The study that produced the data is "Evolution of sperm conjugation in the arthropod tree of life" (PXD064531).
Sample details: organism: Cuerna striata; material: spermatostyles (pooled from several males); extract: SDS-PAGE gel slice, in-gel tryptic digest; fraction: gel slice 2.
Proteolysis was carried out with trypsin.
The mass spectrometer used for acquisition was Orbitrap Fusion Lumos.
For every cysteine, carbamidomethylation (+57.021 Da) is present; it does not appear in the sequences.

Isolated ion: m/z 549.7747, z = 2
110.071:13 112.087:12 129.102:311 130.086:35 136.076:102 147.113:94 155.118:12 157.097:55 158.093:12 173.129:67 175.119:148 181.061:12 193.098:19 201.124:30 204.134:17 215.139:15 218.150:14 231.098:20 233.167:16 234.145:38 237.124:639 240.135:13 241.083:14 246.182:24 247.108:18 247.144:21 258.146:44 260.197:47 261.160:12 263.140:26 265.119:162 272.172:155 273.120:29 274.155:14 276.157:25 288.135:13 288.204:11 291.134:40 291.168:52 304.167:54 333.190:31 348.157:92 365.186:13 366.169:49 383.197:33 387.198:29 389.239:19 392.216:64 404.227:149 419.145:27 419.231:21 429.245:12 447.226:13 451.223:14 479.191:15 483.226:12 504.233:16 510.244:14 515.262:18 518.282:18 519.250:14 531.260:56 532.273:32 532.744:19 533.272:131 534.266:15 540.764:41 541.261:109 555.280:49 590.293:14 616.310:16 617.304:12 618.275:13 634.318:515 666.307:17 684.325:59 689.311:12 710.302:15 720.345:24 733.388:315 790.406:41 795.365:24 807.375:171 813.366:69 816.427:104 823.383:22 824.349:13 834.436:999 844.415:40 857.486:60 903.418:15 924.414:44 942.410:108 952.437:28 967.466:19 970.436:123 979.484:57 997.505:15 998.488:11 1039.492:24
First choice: TYTVTEAGTR
Probability: 99%
Molecular formula: C46H75N13O18
Mass error: -0.4 ppm
Matched intensity: 60%
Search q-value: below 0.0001
Source protein: Uncharacterized protein (g.4900, A0A1B6EZY8)
Fragment matches: 175.119 (y1+ +R), 333.190 (y3+ +GT), 404.227 (y4+ +A), 533.272 (y5+ +E), 634.318 (y6+ +T), 733.388 (y7+ +V), 834.436 (y8+ +T), 997.505 (y9+ +Y), 265.119 (b2+ +TY), 366.169 (b3+ +T), 823.383 (b8+), 158.093 (y1-NH3+), 387.198 (y4-NH3+), 515.262 (y5-H2O+), 616.310 (y6-H2O+), 816.427 (y8-H2O+), 979.484 (y9-H2O+), 247.108 (b2-H2O+), 348.157 (b3-H2O+), 447.226 (b4-H2O+), 237.124 (a2+), 540.764 (p-H2O++), 541.261 (p-NH3++), 173.129 (internal-TV-CO), 201.124 (internal-TV), 231.098 (internal-TE), 112.087 (imm R-NH3), 136.076 (imm Y)